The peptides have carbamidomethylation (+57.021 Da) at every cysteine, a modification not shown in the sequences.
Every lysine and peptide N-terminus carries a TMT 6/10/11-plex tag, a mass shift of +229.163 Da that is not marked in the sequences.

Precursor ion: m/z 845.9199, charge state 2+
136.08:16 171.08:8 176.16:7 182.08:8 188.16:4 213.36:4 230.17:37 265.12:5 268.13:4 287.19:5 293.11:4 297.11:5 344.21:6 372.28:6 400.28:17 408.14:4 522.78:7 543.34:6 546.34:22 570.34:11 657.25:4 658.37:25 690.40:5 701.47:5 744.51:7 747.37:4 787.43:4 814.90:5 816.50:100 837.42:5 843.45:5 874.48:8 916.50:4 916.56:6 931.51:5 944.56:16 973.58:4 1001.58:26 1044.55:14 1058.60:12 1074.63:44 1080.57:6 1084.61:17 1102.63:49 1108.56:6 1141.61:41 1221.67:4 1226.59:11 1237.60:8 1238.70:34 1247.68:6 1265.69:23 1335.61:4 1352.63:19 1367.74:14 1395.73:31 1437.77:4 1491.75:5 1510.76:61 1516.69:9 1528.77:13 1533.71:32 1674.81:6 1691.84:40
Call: NKDQGTYEDY, high, 99%
Modifications: only the fixed ones | Calculated mass: 1689.8252 Da | Precursor error: +0.0 ppm | Share of listed intensity explained: 43% | Cleavages seen: 9 of 9 | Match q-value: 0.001 | Source protein: Myosin light polypeptide 6 (MYL6, P60660) | Location: 80-89 | Neutral mass: 1689.825 Da | Stretches of unproven order: none
Marked peaks:
imm(Y) 136.08
y(1) 182.08
tag ion 230.17
y(2) 297.11
b(1) 344.21
y(3)-H2O 408.14
internal KDQG 658.37
b(2) 701.47
b(3) 816.50
a(4) 916.56
b(4) 944.56
a(5) 973.58
b(5) 1001.58
a(6) 1074.63
b(6)-H2O 1084.61
b(6) 1102.63
b(7)-H2O 1247.68
b(7) 1265.69
b(9)-H2O 1491.75

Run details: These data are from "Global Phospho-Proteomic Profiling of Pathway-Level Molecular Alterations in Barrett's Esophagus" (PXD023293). Biological source: Homo sapiens. Enzymatic digestion was performed using trypsin. The instrument used was Q Exactive HF-X. The software merged each recognised isotope cluster into one peak at charge 1.